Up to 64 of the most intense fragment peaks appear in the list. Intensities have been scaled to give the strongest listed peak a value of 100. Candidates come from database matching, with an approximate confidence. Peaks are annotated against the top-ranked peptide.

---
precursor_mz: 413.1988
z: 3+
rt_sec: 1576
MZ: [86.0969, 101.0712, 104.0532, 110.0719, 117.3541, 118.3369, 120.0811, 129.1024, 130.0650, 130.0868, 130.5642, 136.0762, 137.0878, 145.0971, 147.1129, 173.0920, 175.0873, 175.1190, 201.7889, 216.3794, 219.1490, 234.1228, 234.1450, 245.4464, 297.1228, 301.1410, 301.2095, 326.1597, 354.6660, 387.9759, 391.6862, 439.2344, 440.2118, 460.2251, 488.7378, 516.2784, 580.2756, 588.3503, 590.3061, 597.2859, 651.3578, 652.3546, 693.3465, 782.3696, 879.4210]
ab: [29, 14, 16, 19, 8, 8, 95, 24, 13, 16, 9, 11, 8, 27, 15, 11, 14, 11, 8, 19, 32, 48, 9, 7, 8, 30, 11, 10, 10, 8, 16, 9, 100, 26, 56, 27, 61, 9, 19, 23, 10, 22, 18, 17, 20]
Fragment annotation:
175.1190: y_1
460.2251: y_4
597.2859: y_5
782.3696: y_7
391.6862: y_7^2
879.4210: y_8
440.2118: y_8^2
488.7378: y_9^2
326.1597: y_9^3
354.6660: y_6-NH3^2
234.1228: a_2
101.0712: immonium Q
110.0719: immonium H
120.0811: immonium F
Peptide call: NFPPGQHGNNR
Match confidence: 99%
Mods: none
Formula: C52H76N20O16
Calculated mass: 1236.5748 Da
Precursor mass error: -0.2 ppm
Bond coverage: 6 of 10
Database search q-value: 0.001
Measured neutral mass: 1236.575 Da
Order taken from the database: N1-F2, G5-Q6, G8-N10

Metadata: The sample analysed here came from Segatella baroniae B14. Sample conditions: strain: B14; material: cells; medium: M2-B. For digestion, trypsin was used. Acquisition: HCD on Q Exactive HF.